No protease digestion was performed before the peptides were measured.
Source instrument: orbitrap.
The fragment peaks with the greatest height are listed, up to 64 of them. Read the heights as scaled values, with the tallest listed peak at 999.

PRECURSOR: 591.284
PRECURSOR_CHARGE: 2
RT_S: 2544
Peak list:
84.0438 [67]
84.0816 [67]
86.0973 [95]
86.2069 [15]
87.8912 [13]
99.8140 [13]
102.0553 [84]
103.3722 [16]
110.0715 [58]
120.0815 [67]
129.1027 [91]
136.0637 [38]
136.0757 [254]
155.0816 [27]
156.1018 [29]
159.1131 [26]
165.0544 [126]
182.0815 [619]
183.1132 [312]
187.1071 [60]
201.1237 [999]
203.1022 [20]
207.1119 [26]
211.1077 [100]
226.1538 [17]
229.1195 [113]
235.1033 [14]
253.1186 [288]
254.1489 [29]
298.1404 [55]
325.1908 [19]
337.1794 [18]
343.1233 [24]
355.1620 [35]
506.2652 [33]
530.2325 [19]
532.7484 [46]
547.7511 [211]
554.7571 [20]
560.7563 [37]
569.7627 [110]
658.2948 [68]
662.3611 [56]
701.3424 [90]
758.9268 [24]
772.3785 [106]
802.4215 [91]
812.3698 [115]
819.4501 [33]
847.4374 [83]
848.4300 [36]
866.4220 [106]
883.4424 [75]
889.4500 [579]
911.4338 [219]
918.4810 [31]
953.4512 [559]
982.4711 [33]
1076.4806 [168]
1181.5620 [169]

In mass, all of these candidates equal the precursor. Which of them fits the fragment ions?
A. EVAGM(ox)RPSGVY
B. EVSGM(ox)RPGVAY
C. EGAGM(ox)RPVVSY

Result: B, EVSGM(ox)RPGVAY. Ion types: b and y; matched: 3 for A, 7 for B and 1 for C.

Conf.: 0.99
Peak annotations: 201.1237 (a2), 182.0815 (y1), 889.4500 (y9-CH4SO), 953.4512 (y9), 253.1186 (y2), 136.0757 (imm Y), 911.4338 (b9-H2O), 1181.5620 (prec), 812.3698 (b8-H2O), 229.1195 (b2), 866.4220 (y8), 211.1077 (b2-H2O), 802.4215 (y8-CH4SO), 102.0553 (a1), 658.2948 (b6-H2O), 84.0438 (imm E-H2O), 187.1071 (internal VS), 662.3611 (y6), 298.1404 (b3-H2O), 355.1620 (b4-H2O), 982.4711 (b10-H2O), 506.2652 (y5), 254.1489 (internal PGV), 155.0816 (internal PG), 159.1131 (internal VS-CO)